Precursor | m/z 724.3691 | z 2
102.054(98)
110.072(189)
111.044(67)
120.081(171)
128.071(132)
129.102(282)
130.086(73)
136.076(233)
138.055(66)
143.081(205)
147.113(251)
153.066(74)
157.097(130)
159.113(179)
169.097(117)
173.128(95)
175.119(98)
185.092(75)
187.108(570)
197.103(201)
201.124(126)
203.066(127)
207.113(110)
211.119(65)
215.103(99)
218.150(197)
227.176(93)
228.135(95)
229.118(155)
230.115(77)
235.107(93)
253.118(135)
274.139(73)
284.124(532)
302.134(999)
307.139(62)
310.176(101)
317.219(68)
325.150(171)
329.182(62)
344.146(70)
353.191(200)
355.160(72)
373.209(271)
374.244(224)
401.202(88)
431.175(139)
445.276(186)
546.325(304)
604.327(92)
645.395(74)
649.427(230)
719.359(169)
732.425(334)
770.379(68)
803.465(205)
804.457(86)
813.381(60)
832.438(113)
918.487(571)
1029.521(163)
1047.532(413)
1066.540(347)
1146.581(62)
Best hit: VSDVEN(+0.98)ASVTAGVAK, probability 99%
Elemental formula: C60H102N16O25
Error: +2.4 ppm
Bond coverage: 13 of 14
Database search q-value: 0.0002
Taxon: Drosophila melanogaster
Fragment ions:
Imm-E	102.054
y1-H2O	129.102
y1-NH3	130.086
y1	147.113
GV internal	157.097
a2	159.113
b2-H2O	169.097
b2	187.108
y2-NH3	201.124
SD internal	203.066
DV internal	215.103
y2	218.150
AGV internal	228.135
VE internal	229.118
TAG internal	230.115
a3	274.139
b3-H2O	284.124
b3	302.134
y3	317.219
VTAG internal	329.182
DVE internal	344.146
a4	373.209
y4	374.244
b4	401.202
SDVE internal	431.175
y5	445.276
y6	546.325
y7	645.395
y8	732.425
y9	803.465
y10	918.487
y11-H2O	1029.521
y11	1047.532

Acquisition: Species sampled: Drosophila melanogaster. Proteins were digested with trypsin. Instrument and fragmentation method: Q Exactive, HCD.